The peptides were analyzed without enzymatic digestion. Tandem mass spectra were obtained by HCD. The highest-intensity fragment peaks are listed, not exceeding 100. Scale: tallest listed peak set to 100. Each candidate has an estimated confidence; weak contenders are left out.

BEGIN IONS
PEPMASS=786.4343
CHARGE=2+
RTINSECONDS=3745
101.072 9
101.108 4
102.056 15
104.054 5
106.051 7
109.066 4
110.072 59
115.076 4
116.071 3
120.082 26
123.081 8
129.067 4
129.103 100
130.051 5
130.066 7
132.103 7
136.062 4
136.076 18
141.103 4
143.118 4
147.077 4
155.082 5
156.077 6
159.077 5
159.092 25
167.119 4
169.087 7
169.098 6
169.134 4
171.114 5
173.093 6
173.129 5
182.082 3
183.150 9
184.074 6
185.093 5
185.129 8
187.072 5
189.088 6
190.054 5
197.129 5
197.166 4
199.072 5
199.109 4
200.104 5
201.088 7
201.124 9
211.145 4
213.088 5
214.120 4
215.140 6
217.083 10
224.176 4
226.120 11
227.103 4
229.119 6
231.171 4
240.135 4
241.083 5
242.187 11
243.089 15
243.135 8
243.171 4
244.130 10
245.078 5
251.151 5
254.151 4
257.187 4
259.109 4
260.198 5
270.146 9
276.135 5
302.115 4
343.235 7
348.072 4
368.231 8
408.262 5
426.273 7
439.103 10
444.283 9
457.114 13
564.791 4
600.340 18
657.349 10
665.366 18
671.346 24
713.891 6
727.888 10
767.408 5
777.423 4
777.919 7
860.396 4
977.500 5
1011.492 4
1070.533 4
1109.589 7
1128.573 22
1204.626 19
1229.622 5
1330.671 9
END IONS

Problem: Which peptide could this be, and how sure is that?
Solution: {"KLTTPTYGDLNHLV": "99%"}

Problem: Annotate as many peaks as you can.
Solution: imm. H 110.07, b12(2+) 671.35, y10 1128.57, b11 1204.63, imm. Y 136.08, b2 242.19, b13(2+) 727.89, b4 444.28, y12 1330.67, y3 368.23, b3 343.24, b4-H2O 426.27, p-NH3(2+) 777.92, y11 1229.62, b9 977.50, y7 767.41, y10(2+) 564.79, p-H2O(2+) 777.42, a1 101.11, b2-H2O 224.18, y2 231.17

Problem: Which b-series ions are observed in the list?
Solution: b2, b3, b4, b9, b11, b12 and b13.